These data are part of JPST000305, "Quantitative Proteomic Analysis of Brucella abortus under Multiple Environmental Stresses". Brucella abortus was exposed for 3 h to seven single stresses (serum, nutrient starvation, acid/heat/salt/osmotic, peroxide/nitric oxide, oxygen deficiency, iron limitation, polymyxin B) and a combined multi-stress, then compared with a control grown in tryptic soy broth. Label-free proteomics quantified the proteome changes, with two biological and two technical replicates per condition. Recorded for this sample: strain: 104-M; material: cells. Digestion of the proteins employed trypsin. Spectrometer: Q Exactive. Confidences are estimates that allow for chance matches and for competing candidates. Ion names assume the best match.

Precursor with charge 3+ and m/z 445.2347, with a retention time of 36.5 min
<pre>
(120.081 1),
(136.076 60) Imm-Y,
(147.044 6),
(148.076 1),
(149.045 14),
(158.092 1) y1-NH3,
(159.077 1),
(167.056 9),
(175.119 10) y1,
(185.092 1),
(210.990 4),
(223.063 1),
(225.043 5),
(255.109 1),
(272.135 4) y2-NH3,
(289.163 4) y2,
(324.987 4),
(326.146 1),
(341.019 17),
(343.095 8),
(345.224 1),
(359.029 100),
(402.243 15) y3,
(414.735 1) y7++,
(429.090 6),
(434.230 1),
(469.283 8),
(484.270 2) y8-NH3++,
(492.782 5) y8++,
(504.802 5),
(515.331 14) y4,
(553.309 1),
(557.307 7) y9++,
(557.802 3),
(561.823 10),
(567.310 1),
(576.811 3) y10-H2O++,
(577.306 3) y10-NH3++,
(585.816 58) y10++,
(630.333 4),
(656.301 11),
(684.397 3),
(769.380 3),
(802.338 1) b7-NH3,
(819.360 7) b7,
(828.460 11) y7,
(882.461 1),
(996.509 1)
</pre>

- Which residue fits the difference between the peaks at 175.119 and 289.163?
  Observed difference: 114.044. Matching residue: asparagine (N). Residue mass: 114.043.

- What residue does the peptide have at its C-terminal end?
  Arginine [R].

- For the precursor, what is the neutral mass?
  1332.682 Da, which is the difference m/z − 1.00728 multiplied by 3.

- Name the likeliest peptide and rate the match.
  YGERPTDILNR
ID confidence: 99%
Could also be: none found

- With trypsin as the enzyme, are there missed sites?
  None.